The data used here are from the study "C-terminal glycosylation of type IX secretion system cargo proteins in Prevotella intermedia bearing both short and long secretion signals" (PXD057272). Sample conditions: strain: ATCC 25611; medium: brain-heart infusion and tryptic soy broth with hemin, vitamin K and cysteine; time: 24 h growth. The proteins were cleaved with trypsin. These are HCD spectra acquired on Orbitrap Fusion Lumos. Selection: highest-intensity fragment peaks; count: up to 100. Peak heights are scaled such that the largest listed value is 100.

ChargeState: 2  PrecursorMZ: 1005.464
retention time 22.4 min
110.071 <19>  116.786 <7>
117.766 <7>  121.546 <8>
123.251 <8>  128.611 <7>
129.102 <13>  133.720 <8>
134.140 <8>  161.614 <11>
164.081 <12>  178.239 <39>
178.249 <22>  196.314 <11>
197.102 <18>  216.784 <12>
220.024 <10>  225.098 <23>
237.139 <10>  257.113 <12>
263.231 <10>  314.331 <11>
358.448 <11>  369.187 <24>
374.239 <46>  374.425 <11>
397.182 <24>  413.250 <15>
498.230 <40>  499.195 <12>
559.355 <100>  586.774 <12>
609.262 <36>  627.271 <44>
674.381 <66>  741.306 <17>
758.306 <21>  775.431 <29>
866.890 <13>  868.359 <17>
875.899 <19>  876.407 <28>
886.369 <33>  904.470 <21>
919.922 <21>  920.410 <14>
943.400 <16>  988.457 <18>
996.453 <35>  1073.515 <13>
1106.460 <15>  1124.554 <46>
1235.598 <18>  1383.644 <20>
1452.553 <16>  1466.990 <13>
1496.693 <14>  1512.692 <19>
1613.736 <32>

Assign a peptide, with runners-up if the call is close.
1. ATSHTEMQGYETDGKGGIK - secure, 99%

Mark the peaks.
374.24 y4 | 559.36 y6 | 674.38 y7 | 775.43 y8 | 904.47 y9 | 1124.55 y11 | 1383.64 y13 | 1512.69 y14 | 1613.74 y15 | 875.90 y16^2 | 397.18 b4 | 498.23 b5 | 627.27 b6 | 758.31 b7 | 886.37 b8 | 1106.46 b10 | 129.10 y1-H2O | 866.89 y16-H2O^2 | 609.26 b6-H2O | 868.36 b8-H2O | 369.19 a4 | 996.45 precursor-H2O^2 | 197.10 internal SH-CO | 225.10 internal SH | 499.20 internal HTEM | 110.07 H immonium | 876.41 y16^2 isotope